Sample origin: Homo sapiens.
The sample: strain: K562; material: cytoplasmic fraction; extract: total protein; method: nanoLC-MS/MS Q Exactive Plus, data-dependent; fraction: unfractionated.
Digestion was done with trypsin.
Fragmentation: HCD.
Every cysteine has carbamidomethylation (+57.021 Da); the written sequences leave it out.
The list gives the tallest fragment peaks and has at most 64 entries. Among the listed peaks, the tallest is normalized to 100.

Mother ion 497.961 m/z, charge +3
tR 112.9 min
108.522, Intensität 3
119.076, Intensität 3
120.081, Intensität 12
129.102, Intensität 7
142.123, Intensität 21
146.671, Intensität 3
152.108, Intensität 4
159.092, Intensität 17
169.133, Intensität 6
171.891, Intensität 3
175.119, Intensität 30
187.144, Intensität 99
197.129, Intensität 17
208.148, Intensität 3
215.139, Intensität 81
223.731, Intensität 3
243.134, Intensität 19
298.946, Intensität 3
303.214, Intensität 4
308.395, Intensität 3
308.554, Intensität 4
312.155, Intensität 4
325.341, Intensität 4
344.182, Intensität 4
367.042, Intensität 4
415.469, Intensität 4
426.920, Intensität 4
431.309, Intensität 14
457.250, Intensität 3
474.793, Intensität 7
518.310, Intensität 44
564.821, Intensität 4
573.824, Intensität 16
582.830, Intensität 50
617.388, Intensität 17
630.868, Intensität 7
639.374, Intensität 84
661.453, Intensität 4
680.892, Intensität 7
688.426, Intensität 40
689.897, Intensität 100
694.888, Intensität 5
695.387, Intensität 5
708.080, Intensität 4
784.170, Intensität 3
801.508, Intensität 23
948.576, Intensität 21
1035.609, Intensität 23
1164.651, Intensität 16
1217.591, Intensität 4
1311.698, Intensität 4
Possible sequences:
1) ITLESFLAWKKR - 99%
Modified residues: none; Chemical formula: C71H114N18O17; Calculated mass: 1490.8609 Da; Share of listed intensity explained: 85%; Bonds covered: 11 of 11; Protein match: Zinc finger CCCH domain-containing protein 15 (ZC3H15, Q8WU90); Organism: Homo sapiens; Measured neutral mass: 1490.861 Da; Order not fixed by the main ion series: none
Peaks accounted for:
108.522, Intensität 3 "unassigned"
119.076, Intensität 3 "unassigned"
120.081, Intensität 12 "immonium F"
129.102, Intensität 7 "unassigned"
142.123, Intensität 21 "unassigned"
146.671, Intensität 3 "unassigned"
152.108, Intensität 4 "unassigned"
159.092, Intensität 17 "immonium W"
169.133, Intensität 6 "unassigned"
171.891, Intensität 3 "unassigned"
175.119, Intensität 30 "y1"
187.144, Intensität 99 "a2"
197.129, Intensität 17 "b2-18"
208.148, Intensität 3 "unassigned"
215.139, Intensität 81 "b2"
223.731, Intensität 3 "unassigned"
243.134, Intensität 19 "int(LE)"
298.946, Intensität 3 "unassigned"
303.214, Intensität 4 "y2"
308.395, Intensität 3 "unassigned"
308.554, Intensität 4 "unassigned"
312.155, Intensität 4 "unassigned"
325.341, Intensität 4 "unassigned"
344.182, Intensität 4 "int(TLE)"
367.042, Intensität 4 "unassigned"
415.469, Intensität 4 "unassigned"
426.920, Intensität 4 "unassigned"
431.309, Intensität 14 "y3"
457.250, Intensität 3 "unassigned"
474.793, Intensität 7 "y7^2"
518.310, Intensität 44 "y8^2"
564.821, Intensität 4 "unassigned"
573.824, Intensität 16 "y9-18^2"
582.830, Intensität 50 "y9^2"
617.388, Intensität 17 "y4"
630.868, Intensität 7 "unassigned"
639.374, Intensität 84 "y10^2"
661.453, Intensität 4 "unassigned"
680.892, Intensität 7 "y11-18^2"
688.426, Intensität 40 "y5"
689.897, Intensität 100 "y11^2"
694.888, Intensität 5 "unassigned"
695.387, Intensität 5 "unassigned"
708.080, Intensität 4 "unassigned"
784.170, Intensität 3 "unassigned"
801.508, Intensität 23 "y6"
948.576, Intensität 21 "y7"
1035.609, Intensität 23 "y8"
1164.651, Intensität 16 "y9"
1217.591, Intensität 4 "unassigned"
1311.698, Intensität 4 "unassigned"